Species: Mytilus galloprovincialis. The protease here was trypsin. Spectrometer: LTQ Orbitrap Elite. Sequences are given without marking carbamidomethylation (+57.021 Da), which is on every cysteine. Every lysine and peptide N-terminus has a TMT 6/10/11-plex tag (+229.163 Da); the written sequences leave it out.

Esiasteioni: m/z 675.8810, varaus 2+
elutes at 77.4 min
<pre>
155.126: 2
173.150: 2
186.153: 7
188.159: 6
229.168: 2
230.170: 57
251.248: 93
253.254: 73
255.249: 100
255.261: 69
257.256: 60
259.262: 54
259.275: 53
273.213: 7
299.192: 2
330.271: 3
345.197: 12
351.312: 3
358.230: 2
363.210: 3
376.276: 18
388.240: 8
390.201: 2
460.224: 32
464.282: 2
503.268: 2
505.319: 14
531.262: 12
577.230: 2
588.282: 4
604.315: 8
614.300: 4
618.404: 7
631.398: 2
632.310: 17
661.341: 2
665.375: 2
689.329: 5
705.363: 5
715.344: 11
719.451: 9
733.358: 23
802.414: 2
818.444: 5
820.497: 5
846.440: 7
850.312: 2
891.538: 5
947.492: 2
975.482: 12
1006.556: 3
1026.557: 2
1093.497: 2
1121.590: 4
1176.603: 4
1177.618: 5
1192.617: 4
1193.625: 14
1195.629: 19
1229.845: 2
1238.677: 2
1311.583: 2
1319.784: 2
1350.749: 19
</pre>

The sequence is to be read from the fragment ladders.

Precursor m/z 675.8810 at 2+ works out to 1349.747 Da neutral mass.

y ions, from the C-terminus, starting at water plus a proton (19.018):
y1 376.276: +357.258 = K(+229.16)
y2 505.319: +129.043 = E
y3 618.404: +113.085 = L/I
y4 719.451: +101.047 = T
y5 820.497: +101.046 = T
y6 891.538: +71.041 = A
y7 1006.556: +115.018 = D
Remaining mass between the last y ion and MH+: 344.20 = D with the terminal +229.16

Reading the b ions from the N-terminus, with a proton (1.007) as the start:
b1 345.197: +344.190 = D with the terminal +229.16
b2 460.224: +115.027 = D
b3 531.262: +71.038 = A
b4 632.310: +101.048 = T
b5 733.358: +101.048 = T
b6 846.440: +113.082 = L/I
b7 975.482: +129.042 = E
Subtracting water and the last b ion from MH+: 357.26 = K(+229.16)

Record: peptide DDATTIEK, matched; mass 1349.744 Da, calculated. Note that the steps do not separate L from I.

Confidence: very strong, 99%
Interpreted peaks: 230.17 [tag ion] | 345.20 [b1] | 376.28 [y1] | 460.22 [b2] | 503.27 [a3] | 505.32 [y2] | 531.26 [b3] | 604.32 [a4] | 614.30 [b4-H2O] | 618.40 [y3] | 632.31 [b4] | 705.36 [a5] | 715.34 [b5-H2O] | 719.45 [y4] | 733.36 [b5] | 818.44 [a6] | 820.50 [y5] | 846.44 [b6] | 891.54 [y6] | 947.49 [a7] | 975.48 [b7] | 1006.56 [y7] | 1350.75 [precursor]